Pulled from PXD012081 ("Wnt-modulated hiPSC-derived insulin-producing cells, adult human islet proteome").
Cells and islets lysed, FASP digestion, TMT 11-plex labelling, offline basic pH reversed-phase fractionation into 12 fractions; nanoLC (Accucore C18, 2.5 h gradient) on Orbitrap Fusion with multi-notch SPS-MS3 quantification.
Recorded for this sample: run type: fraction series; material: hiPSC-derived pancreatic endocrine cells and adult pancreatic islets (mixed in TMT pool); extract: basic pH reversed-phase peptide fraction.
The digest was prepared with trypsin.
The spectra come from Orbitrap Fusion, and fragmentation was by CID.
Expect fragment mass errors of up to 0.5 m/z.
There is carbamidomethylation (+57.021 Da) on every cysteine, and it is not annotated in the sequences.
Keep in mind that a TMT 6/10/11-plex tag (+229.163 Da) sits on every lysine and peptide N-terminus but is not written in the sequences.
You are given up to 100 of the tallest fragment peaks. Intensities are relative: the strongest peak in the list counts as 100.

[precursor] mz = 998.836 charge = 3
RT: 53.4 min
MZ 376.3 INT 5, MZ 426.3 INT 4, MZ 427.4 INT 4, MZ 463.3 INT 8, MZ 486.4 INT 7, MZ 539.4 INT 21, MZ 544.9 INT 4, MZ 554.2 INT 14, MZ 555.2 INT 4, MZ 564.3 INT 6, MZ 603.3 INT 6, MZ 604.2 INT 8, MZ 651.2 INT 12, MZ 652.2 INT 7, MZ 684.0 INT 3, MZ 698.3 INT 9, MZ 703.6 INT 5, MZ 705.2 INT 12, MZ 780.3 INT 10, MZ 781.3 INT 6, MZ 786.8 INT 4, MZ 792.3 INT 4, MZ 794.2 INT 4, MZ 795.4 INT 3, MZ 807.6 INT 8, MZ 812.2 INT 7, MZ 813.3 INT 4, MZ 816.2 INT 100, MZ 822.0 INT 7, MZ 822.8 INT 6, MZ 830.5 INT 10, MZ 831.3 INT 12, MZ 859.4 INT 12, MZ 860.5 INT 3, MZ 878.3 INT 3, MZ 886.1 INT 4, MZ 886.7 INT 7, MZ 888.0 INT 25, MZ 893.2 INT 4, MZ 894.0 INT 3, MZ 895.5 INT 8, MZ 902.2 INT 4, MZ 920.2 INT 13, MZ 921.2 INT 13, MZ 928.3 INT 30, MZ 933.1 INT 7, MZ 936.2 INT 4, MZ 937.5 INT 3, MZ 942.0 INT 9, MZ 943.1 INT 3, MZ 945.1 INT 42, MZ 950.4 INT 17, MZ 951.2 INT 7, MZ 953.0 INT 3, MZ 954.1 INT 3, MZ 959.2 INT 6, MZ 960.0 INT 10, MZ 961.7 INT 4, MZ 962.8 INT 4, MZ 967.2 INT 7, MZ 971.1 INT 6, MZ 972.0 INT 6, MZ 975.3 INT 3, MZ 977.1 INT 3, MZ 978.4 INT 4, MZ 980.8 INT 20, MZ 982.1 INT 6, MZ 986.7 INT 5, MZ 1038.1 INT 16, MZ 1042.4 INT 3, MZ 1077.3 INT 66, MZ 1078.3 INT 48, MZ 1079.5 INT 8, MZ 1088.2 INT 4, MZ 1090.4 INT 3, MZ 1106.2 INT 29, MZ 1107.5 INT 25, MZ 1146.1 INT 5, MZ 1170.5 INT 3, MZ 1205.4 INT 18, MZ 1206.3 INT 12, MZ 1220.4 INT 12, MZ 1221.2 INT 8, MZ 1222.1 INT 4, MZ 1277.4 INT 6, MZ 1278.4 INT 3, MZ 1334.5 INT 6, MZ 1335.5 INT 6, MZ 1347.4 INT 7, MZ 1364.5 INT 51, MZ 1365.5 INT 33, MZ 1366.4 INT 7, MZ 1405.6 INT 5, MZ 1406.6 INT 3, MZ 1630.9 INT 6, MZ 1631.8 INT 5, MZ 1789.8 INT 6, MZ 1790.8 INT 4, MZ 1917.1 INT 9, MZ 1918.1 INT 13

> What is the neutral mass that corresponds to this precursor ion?
A neutral mass of 2993.486 Da follows from (m/z − 1.00728) × 3.

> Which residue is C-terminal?
Residue: lysine (K).

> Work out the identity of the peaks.
* 463.3 = y2 +SK
* 564.3 = y3 +T
* 651.2 = y4 +S
* 780.3 = y5 +E
* 893.2 = y6 +L
* 1077.3 = y8 +PS
* 539.4 = y8^2
* 1205.4 = y9 +Q
* 1334.5 = y10 +E
* 1405.6 = y11 +A
* 1630.9 = y13 +PQ
* 816.2 = y13^2
* 859.4 = y14^2 +S
* 888.0 = y15^2 +G
* 945.1 = y16^2 +N
* 1038.1 = y18^2 +SV
* 604.2 = b4
* 705.2 = b5 +T
* 792.3 = b6 +S
* 920.2 = b7 +Q
* 1106.2 = b9 +SV
* 1220.4 = b10 +N
* 1277.4 = b11 +G
* 1364.5 = b12 +S
* 831.3 = b15^2 +PQA
* 1789.8 = b16 +E
* 895.5 = b16^2
* 959.2 = b17^2 +Q
* 902.2 = b7-H2O
* 950.4 = b17-H2O^2
* 781.3 = y5+i
* 894.0 = y6+i
* 1078.3 = y8+i
* 1206.3 = y9+i
* 1221.2 = b10+i
* 1278.4 = b11+i
* 1335.5 = y10+i
* 1365.5 = b12+i
* 1406.6 = y11+i
* 1631.8 = y13+i
* 1790.8 = b16+i

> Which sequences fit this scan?
* DTSATSQSVNGSPQAEQPSLESTSK, 0.99

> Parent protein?
Zinc finger C3HC-type protein 1 (ZC3HC1, Q86WB0), residues 51 to 75.

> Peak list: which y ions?
y2, y3, y4, y5, y6, y8, y9, y10, y11, y13, y14, y15, y16 and y18.

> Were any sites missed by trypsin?
There are none.

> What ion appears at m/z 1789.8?
The peak at m/z 1789.8 comes from b16, that is, the first 16 residues (DTSATSQSVNGSPQAE), charge 1+.